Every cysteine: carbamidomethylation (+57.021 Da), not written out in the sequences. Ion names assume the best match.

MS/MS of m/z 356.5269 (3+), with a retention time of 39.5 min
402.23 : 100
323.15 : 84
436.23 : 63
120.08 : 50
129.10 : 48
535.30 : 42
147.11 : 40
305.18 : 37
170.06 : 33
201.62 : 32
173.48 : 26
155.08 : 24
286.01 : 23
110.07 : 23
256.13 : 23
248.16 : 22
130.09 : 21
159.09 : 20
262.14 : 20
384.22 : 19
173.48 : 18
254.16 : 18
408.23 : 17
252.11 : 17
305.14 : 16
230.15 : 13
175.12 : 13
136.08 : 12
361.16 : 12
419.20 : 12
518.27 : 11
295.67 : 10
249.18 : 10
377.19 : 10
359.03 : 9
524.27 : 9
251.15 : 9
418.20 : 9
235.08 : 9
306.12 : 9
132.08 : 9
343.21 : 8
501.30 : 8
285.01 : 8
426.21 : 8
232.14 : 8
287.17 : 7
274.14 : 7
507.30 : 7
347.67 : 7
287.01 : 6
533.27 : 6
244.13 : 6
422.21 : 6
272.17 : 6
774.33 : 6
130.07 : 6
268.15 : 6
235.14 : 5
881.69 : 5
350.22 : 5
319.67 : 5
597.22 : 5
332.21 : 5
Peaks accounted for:
- 110.07: immonium H
- 129.10: y1-H2O
- 130.09: y1-NH3
- 147.11: y1
- 155.08: internal-PG
- 201.62: y4(2+)
- 230.15: y2-H2O
- 248.16: y2
- 251.15: internal-HI
- 252.11: internal-NH
- 256.13: internal-PGT
- 268.15: b5(2+)
- 287.17: y3-H2O
- 305.14: b3-H2O
- 305.18: y3
- 306.12: b3-NH3
- 323.15: b3
- 350.22: internal-HIV
- 384.22: y4-H2O
- 402.23: y4
- 408.23: a4
- 419.20: b4-NH3
- 436.23: b4
- 507.30: a5
- 518.27: b5-NH3
- 533.27: y5
- 535.30: b5
Peptide call: ANHIVMPGTK 99%
PTMs: none; Chemical formula: C46H78N14O13S; Calculated monoisotopic mass: 1066.5593 Da; Explained intensity: 62%; Taxon: Chlamydomonas reinhardtii; Measured neutral mass: 1066.559 Da

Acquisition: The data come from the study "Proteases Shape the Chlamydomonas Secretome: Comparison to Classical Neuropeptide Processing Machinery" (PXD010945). The sample derives from Chlamydomonas reinhardtii. Experimental condition: material: soluble secretome of mating gametes; extract: SDS-PAGE gel slice, tryptic digest. For digestion, trypsin was used. Recorded with HCD fragmentation (instrument: Orbitrap Fusion).